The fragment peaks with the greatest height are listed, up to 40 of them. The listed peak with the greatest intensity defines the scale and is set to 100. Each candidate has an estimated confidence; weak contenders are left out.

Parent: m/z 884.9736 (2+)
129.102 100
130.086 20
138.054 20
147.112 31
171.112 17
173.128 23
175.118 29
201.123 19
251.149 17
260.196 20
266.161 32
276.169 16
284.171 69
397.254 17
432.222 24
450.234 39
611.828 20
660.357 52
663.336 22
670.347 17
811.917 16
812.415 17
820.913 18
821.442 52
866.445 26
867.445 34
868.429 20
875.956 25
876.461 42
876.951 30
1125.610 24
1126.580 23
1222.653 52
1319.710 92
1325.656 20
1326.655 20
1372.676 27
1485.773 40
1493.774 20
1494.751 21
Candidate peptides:
1. KFSSPPPNAAEFVIHK, 99%
Calculated mass: 1767.9308 Da
Explained intensity: 66%
Backbone bonds with an ion: 8 of 15
Measured neutral mass: 1767.933 Da
Residues the ladder does not order: P7-V13
Explained peaks:
m/z 129.102: y1-H2O
m/z 1319.710: y12
m/z 284.171: y2
m/z 660.357: y12++
m/z 1222.653: y11
m/z 876.461: precursor-NH3++
m/z 1485.773: b14
m/z 450.234: b4
m/z 266.161: y2-H2O
m/z 147.112: y1
m/z 1372.676: b13
m/z 875.956: precursor-H2O++
m/z 432.222: b4-H2O
m/z 1125.610: y10
m/z 611.828: y11++
m/z 1493.774: y14
m/z 130.086: y1-NH3
m/z 820.913: y15++
m/z 812.415: y15-NH3++
m/z 397.254: y3
m/z 251.149: internal-IH
m/z 276.169: b2
m/z 811.917: b15++

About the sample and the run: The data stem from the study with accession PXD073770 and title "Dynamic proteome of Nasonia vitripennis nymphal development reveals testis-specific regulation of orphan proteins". Taxonomy: Nasonia vitripennis. Cleaved with trypsin. MS used: Q Exactive HF.